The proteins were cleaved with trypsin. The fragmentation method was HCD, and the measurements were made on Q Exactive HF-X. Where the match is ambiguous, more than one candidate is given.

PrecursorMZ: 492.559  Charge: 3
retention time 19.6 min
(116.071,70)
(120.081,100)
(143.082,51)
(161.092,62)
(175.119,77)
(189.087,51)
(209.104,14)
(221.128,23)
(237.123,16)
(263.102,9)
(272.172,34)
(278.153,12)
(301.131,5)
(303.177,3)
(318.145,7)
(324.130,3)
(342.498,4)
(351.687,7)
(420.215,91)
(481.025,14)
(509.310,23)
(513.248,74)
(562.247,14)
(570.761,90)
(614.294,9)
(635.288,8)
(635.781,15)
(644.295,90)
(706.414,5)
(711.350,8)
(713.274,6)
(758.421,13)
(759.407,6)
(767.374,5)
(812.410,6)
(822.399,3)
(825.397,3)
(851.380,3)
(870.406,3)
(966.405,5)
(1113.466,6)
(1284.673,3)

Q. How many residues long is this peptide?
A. 13 amino acid residues.

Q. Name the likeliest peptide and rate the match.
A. STFDADHAGQRDR
Est. probability: 0.99
Other contenders: none

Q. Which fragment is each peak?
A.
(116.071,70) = unknown
(120.081,100) = immonium F
(143.082,51) = unknown
(161.092,62) = a2
(175.119,77) = y1
(189.087,51) = b2
(209.104,14) = internal-HA
(221.128,23) = unknown
(237.123,16) = unknown
(263.102,9) = internal-FD
(272.172,34) = unknown
(278.153,12) = unknown
(301.131,5) = unknown
(303.177,3) = unknown
(318.145,7) = b3-H2O
(324.130,3) = internal-ADH
(342.498,4) = unknown
(351.687,7) = y6(2+)
(420.215,91) = y7(2+)
(481.025,14) = unknown
(509.310,23) = unknown
(513.248,74) = y9(2+)
(562.247,14) = y10-NH3(2+)
(570.761,90) = y10(2+)
(614.294,9) = unknown
(635.288,8) = y11-H2O(2+)
(635.781,15) = y11-NH3(2+)
(644.295,90) = y11(2+)
(706.414,5) = unknown
(711.350,8) = unknown
(713.274,6) = unknown
(758.421,13) = unknown
(759.407,6) = unknown
(767.374,5) = unknown
(812.410,6) = unknown
(822.399,3) = y7-NH3
(825.397,3) = unknown
(851.380,3) = unknown
(870.406,3) = unknown
(966.405,5) = unknown
(1113.466,6) = unknown
(1284.673,3) = unknown

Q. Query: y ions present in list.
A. y1, y6, y7, y9, y10 and y11.

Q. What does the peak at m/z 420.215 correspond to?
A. That peak, m/z 420.215, is y7(2+): the last 7 residues (HAGQRDR), charge 2+.